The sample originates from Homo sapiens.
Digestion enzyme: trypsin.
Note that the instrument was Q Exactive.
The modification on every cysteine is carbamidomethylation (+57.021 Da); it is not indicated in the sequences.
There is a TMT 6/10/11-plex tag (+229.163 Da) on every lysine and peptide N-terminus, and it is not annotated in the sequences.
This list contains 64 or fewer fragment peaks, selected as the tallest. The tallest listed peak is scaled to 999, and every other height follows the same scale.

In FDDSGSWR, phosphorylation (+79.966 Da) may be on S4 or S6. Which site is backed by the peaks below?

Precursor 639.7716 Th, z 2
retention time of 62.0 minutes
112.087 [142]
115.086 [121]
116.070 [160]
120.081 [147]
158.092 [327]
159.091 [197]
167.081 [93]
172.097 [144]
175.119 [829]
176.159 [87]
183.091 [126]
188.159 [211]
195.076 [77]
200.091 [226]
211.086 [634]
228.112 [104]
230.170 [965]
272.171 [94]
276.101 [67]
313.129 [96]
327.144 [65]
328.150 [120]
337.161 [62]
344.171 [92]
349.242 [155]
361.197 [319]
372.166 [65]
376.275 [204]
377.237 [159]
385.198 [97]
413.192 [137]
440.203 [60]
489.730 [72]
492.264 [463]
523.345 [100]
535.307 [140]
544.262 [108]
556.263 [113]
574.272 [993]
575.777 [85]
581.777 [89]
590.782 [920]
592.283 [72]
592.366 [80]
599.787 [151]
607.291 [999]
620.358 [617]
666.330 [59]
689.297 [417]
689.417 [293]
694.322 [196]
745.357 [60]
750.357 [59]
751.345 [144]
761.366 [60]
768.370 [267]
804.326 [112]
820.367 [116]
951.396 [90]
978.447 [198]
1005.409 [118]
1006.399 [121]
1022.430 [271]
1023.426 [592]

S6 carries the modification: FDDSGS[Phospho]WR. The evidence from b4 at 694.322 and b5 at 751.345 fits S6 and not S4.

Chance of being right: 0.98
Identified fragments: 175.119 (y1), 361.197 (y2), 377.237 (b1), 492.264 (b2), 607.291 (b3), 694.322 (b4), 751.345 (b5), 158.092 (y1-NH3), 344.171 (y2-NH3), 574.272 (y5-H3PO4), 689.297 (y6-H3PO4), 804.326 (y7-H3PO4), 820.367 (b6-H3PO4), 349.242 (a1), 666.330 (a4), 590.782 (prec-H3PO4 2+), 112.087 (immonium R-NH3), 120.081 (immonium F), 159.091 (immonium W), 230.170 (tag ion)